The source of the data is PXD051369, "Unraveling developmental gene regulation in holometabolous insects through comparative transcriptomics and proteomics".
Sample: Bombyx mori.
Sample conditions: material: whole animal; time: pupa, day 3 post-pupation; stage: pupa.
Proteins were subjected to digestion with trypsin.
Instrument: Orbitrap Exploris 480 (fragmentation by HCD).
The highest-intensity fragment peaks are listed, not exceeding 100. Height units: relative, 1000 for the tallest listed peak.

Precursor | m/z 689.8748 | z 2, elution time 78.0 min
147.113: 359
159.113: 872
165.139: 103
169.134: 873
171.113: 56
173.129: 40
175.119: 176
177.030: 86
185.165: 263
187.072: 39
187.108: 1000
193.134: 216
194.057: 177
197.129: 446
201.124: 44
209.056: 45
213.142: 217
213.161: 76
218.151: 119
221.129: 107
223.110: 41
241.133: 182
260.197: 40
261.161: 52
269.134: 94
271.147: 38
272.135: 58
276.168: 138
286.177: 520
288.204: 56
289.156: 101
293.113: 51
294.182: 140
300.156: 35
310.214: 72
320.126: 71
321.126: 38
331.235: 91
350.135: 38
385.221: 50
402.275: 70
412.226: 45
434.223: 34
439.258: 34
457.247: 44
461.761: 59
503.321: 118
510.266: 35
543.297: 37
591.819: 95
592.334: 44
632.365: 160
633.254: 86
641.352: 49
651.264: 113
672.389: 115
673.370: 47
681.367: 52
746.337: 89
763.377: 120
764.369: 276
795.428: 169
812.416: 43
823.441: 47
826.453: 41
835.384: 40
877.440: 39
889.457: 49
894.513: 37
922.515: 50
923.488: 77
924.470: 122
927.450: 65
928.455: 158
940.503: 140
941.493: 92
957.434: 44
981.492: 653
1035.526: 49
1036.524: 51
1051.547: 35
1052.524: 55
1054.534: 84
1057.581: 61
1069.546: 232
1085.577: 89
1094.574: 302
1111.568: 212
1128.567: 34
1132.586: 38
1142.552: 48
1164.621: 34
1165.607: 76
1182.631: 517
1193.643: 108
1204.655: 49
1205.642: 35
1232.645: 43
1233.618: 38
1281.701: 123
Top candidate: PVLENNRVYFK [0.99]
Share of listed intensity explained: 30% | Backbone bonds with an ion: 9 of 10 | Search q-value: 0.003 | Order not shown by the fragments: N6-R7
Annotated peaks:
y1: 147.113
a2: 169.134
b2: 197.129
y2: 294.182
b3: 310.214
b7²⁺: 412.226
b4: 439.258
y3: 457.247
b8²⁺: 461.761
b9²⁺: 543.297
y9²⁺: 591.819
y10²⁺: 641.352
precursor-NH3²⁺: 681.367
b7: 823.441
y6: 826.453
a8: 894.513
b8: 922.515
y7: 940.503
y8-NH3: 1052.524
a9: 1057.581
y8: 1069.546
b9: 1085.577
y9-H2O: 1164.621
y9-NH3: 1165.607
y9: 1182.631
a10: 1204.655
b10: 1232.645
y10: 1281.701